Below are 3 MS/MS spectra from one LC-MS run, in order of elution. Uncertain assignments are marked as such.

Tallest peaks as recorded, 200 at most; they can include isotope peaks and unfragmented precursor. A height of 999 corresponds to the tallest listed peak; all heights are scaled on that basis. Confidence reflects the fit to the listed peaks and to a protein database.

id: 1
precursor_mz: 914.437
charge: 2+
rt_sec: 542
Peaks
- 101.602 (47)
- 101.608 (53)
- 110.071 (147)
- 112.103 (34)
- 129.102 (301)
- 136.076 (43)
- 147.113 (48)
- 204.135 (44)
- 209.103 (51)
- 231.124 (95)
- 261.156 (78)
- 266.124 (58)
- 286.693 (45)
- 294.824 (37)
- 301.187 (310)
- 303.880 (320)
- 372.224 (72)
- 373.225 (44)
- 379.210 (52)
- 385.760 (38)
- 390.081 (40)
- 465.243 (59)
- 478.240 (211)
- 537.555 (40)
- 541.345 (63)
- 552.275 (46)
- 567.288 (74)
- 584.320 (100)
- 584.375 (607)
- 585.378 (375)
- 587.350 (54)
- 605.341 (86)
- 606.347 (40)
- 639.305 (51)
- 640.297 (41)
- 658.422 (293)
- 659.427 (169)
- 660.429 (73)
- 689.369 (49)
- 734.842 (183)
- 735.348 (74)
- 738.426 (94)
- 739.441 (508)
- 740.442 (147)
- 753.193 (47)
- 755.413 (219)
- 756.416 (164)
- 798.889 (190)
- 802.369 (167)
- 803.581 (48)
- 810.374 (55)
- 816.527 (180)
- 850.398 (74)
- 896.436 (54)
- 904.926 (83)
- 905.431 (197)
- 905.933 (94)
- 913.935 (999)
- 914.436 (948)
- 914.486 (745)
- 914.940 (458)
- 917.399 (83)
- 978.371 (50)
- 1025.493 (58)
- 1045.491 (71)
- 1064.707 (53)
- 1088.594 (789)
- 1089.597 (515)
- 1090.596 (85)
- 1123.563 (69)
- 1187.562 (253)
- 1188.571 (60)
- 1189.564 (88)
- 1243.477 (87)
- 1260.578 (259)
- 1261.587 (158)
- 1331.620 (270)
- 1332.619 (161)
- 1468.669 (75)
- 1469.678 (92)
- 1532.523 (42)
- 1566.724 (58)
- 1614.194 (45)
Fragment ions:
147.113	y1 +K
204.135	y2 +G
261.156	y3 +G
465.243	y5 +GF
552.275	y6 +S
639.305	y7 +S
802.369	y8 +Y
917.399	y9 +D
1045.491	y10 +K
1260.578	y12 +SQ
1331.620	y13 +A
1468.669	y14 +H
734.842	y14++
798.889	y15++ +K
567.288	b5
1025.493	b9
1566.724	b14
129.102	y1-H2O
478.240	b4-H2O
904.926	precursor-H2O++
905.431	precursor-NH3++
913.935	precursor++
110.071	imm(H)
136.076	imm(Y)
735.348	y14++ M+1
905.933	precursor-NH3++ M+1
914.436	precursor++ M+1
914.940	precursor++ M+2
1261.587	y12 M+1
1332.619	y13 M+1
1469.678	y14 M+1
Rank 1: TEKHASQKDYSSGFGGK with an M+1 precursor (confidence 0.99)
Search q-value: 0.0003 | Protein match: Src substrate cortactin (CTTN, Q14247)

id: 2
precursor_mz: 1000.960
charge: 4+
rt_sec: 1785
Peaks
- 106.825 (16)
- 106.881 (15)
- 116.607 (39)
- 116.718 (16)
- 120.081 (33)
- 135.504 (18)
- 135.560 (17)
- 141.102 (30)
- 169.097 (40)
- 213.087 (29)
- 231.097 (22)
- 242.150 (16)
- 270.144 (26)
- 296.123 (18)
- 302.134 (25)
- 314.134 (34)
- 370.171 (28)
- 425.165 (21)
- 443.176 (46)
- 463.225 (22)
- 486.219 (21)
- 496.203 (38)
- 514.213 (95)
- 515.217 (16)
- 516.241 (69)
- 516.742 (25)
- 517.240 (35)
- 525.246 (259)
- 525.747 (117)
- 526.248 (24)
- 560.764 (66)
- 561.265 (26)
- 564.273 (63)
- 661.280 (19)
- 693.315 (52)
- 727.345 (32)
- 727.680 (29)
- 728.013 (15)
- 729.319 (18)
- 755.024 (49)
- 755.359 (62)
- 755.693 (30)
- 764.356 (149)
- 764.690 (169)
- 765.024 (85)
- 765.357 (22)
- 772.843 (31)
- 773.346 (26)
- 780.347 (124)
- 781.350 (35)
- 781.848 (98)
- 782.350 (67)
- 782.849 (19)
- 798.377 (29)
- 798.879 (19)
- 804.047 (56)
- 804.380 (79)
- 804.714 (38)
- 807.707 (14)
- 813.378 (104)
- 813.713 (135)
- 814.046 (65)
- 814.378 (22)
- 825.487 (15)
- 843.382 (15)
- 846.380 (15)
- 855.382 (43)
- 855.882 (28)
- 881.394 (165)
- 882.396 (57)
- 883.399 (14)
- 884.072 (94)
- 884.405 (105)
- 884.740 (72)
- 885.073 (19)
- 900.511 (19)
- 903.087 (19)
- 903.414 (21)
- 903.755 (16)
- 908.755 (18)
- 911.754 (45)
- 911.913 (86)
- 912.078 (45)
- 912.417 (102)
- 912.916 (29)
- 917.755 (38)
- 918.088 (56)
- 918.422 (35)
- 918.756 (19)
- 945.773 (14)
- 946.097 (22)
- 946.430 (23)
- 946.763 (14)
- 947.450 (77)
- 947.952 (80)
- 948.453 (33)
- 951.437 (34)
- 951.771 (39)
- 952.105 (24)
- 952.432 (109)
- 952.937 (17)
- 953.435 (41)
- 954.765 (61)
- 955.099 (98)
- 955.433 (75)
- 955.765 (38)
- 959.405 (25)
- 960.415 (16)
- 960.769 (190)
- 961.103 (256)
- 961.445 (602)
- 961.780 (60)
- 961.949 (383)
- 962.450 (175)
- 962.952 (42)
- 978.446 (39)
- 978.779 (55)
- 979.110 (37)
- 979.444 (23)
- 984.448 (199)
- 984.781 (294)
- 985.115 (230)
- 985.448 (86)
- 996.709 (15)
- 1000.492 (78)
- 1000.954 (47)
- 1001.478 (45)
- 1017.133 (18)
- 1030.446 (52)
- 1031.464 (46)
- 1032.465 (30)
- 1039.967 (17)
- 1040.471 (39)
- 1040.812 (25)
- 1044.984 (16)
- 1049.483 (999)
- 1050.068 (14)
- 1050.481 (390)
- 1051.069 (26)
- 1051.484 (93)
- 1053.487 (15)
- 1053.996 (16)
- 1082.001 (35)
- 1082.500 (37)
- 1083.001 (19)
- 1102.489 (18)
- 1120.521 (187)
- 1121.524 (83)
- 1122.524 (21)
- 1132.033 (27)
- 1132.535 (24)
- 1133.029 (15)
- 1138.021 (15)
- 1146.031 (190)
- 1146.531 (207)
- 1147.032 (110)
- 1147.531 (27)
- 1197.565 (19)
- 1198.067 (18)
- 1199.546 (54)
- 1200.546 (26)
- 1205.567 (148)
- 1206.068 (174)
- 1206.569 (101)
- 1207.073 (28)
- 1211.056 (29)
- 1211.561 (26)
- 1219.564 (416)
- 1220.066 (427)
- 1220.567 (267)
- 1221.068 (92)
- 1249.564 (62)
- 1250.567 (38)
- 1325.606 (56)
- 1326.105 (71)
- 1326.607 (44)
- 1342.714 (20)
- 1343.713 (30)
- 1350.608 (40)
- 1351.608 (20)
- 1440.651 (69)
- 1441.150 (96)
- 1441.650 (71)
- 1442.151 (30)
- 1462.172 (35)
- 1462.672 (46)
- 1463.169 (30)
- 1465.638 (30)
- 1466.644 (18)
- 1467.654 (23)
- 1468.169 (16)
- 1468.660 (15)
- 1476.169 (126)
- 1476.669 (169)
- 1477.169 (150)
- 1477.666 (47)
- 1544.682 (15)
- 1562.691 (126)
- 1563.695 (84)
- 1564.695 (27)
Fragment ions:
463.225	y4
564.273	y5 +T
693.315	y6 +E
780.347	y7 +S
881.394	y8 +T
952.432	y9 +A
1049.483	y10 +P
525.246	y10++
1120.521	y11 +A
560.764	y11++
1249.564	y12 +E
1350.608	y13 +T
1465.638	y14 +D
1562.691	y15 +P
781.848	y15++
855.382	y16++ +F
1039.967	y20++
242.150	b2 +LQ
1199.546	b10
843.382	b14++
911.913	b15++ +H
961.445	b16++ +V
1053.487	b18++ +PS
1082.001	b19++ +G
1146.031	b20++ +Q
764.356	b20+++
1219.564	b21++ +F
813.378	b21+++
1325.606	b23++ +PD
884.072	b23+++
917.755	b24+++ +T
1440.651	b25++ +E
960.769	b25+++
1476.169	b26++ +A
984.448	b26+++
1040.471	b28+++ +PA
1031.464	y10-H2O
516.241	y10-H2O++
1544.682	y15-H2O
772.843	y15-H2O++
846.380	y16-H2O++
1044.984	b18-NH3++
1211.056	b21-NH3++
1467.654	b26-NH3++
141.102	internal AP-CO
169.097	internal AP
213.087	internal PD
231.097	internal TE
270.144	internal PAT
296.123	internal PDT-H2O
302.134	internal TEA
314.134	internal PDT
370.171	internal PSGQ
443.176	internal PDTE
486.219	internal PATSE
514.213	internal PDTEA
517.240	internal PSGQF
120.081	imm(F)
515.217	internal PDTEA M+1
516.742	y10-H2O++ M+1
525.747	y10++ M+1
526.248	y10++ M+2
561.265	y11++ M+1
764.690	b20+++ M+1
765.024	b20+++ M+2
765.357	b20+++ M+3
773.346	y15-H2O++ M+1
781.350	y7 M+1
782.350	y15++ M+1
782.849	y15++ M+2
813.713	b21+++ M+1
814.046	b21+++ M+2
814.378	b21+++ M+3
855.882	y16++ M+1
882.396	y8 M+1
883.399	y8 M+2
884.405	b23+++ M+1
884.740	b23+++ M+2
885.073	b23+++ M+3
912.417	b15++ M+1
912.916	b15++ M+2
918.088	b24+++ M+1
918.422	b24+++ M+2
918.756	b24+++ M+3
953.435	y9 M+1
961.103	b25+++ M+1
961.949	b16++ M+1
962.450	b16++ M+2
962.952	b16++ M+3
984.781	b26+++ M+1
985.115	b26+++ M+2
985.448	b26+++ M+3
1032.465	y10-H2O M+1
1040.812	b28+++ M+1
1050.481	y10 M+1
1051.484	y10 M+2
1053.996	b18++ M+1
1082.500	b19++ M+1
1083.001	b19++ M+2
1121.524	y11 M+1
1122.524	y11 M+2
1146.531	b20++ M+1
1147.032	b20++ M+2
1147.531	b20++ M+3
1200.546	b10 M+1
1211.561	b21-NH3++ M+1
1220.066	b21++ M+1
1220.567	b21++ M+2
1221.068	b21++ M+3
1250.567	y12 M+1
1326.105	b23++ M+1
1326.607	b23++ M+2
1351.608	y13 M+1
1441.150	b25++ M+1
1441.650	b25++ M+2
1442.151	b25++ M+3
1466.644	y14 M+1
1476.669	b26++ M+1
1477.169	b26++ M+2
1477.666	b26++ M+3
1563.695	y15 M+1
1564.695	y15 M+2
Rank 1: LQNPSREVC(cam)DNSREHVPSGQFPDTEAPATSETSNSR with an M+1 precursor (confidence 0.99)
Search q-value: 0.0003 | Protein match: Starch-binding domain-containing protein 1 (STBD1, O95210)

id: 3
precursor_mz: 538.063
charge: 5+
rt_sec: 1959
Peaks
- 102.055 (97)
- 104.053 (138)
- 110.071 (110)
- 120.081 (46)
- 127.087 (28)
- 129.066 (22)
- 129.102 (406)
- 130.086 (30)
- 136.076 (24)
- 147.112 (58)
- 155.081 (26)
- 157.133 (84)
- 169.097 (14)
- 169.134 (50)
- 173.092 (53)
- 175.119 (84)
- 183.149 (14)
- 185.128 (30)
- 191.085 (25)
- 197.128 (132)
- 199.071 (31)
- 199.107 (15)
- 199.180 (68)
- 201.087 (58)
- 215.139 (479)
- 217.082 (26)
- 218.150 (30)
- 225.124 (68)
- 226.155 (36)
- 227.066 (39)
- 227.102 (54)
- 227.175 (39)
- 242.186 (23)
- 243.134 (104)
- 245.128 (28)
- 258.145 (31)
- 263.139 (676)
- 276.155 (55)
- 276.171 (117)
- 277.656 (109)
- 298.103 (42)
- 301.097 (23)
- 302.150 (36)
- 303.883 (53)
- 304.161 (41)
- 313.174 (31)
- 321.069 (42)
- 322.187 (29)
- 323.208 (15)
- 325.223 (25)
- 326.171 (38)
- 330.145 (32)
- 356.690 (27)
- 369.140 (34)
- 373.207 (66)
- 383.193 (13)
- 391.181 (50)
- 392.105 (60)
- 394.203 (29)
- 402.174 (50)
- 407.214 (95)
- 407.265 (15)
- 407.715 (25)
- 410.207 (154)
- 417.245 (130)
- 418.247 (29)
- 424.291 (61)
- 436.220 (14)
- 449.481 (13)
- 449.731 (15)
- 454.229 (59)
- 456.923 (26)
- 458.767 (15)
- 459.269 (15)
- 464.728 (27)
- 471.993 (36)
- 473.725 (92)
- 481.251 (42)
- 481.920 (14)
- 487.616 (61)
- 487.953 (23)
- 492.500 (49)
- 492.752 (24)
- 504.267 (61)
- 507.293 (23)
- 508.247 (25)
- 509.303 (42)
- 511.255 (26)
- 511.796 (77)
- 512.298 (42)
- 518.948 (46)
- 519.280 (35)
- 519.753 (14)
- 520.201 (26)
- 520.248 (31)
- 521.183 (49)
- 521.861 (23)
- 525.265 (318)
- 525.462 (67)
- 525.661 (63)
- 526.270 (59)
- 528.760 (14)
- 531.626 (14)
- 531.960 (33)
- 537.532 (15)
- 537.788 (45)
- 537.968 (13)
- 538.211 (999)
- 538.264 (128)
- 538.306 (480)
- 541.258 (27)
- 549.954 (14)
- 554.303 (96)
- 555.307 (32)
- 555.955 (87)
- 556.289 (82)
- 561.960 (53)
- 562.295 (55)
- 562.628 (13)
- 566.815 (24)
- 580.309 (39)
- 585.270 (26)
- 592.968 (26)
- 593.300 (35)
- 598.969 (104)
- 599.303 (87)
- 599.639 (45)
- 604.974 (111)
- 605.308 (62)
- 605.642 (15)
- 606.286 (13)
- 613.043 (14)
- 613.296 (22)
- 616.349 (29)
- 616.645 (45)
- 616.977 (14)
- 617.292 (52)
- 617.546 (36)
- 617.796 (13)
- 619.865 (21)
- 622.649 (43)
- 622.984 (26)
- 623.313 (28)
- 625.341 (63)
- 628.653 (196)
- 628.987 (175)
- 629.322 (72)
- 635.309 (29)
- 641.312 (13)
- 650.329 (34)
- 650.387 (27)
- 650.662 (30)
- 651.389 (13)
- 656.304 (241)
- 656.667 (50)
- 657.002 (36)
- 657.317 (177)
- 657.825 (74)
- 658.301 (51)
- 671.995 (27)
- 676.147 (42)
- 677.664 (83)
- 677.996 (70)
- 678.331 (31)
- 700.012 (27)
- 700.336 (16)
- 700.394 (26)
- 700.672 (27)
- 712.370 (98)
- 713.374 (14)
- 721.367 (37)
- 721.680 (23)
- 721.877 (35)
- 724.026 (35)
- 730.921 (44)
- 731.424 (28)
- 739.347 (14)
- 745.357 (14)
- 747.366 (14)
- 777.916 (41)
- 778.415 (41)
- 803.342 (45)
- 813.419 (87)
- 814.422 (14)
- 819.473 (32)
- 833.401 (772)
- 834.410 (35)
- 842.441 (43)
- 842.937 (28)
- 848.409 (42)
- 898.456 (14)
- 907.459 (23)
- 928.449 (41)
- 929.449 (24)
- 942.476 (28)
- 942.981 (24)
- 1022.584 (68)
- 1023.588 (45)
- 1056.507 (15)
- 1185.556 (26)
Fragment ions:
175.119	y1 +R
304.161	y2 +E
417.245	y3 +L
554.303	y4 +H
277.656	y4++
625.341	y5 +A
313.174	y5++
712.370	y6 +S
356.690	y6++
813.419	y7 +T
407.214	y7++
928.449	y8 +D
464.728	y8++
1056.507	y9 +Q
528.760	y9++
1185.556	y10 +E
721.367	y12++ +KK
481.251	y12+++
777.916	y13++ +L
518.948	y13+++
842.441	y14++ +E
561.960	y14+++
604.974	y15+++ +E
942.476	y16++ +A
628.653	y16+++
677.664	y17+++ +M(ox)
185.128	b2 +AI
383.193	b4 +TD(-h2o)
454.229	b5 +A
525.265	b6 +A
656.304	b7 +M
803.342	b8 +M(ox)
519.753	y9-H2O++
520.248	y9-NH3++
436.220	b5-H2O
739.347	b8-CH4SO
157.133	a2
322.187	internal AHL
102.055	imm(E)
104.053	imm(M)
110.071	imm(H)
407.715	y7++ M+1
418.247	y3 M+1
519.280	y13+++ M+1
526.270	b6 M+1
555.307	y4 M+1
562.295	y14+++ M+1
562.628	y14+++ M+2
605.308	y15+++ M+1
605.642	y15+++ M+2
628.987	y16+++ M+1
629.322	y16+++ M+2
677.996	y17+++ M+1
678.331	y17+++ M+2
713.374	y6 M+1
778.415	y13++ M+1
814.422	y7 M+1
842.937	y14++ M+1
929.449	y8 M+1
942.981	y16++ M+1
Rank 1: AITD(-h2o)AAMM(ox)AEELKKEQDTSAHLER (confidence 0.45) or AIT(-h2o)DAAMM(ox)AEELKKEQDTSAHLER (confidence 0.35) or something unlisted (confidence 0.20)

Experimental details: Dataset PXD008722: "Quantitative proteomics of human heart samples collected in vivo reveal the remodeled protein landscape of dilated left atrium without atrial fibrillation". The sample under study is from Homo sapiens. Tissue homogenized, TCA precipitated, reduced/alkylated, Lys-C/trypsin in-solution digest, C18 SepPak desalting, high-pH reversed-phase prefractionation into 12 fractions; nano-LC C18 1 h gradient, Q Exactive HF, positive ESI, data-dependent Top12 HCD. The sample: material: right atrium biopsy; clinical group: mitral valve regurgitation; fraction: 11. Digestion: trypsin. Peptides were fragmented with HCD.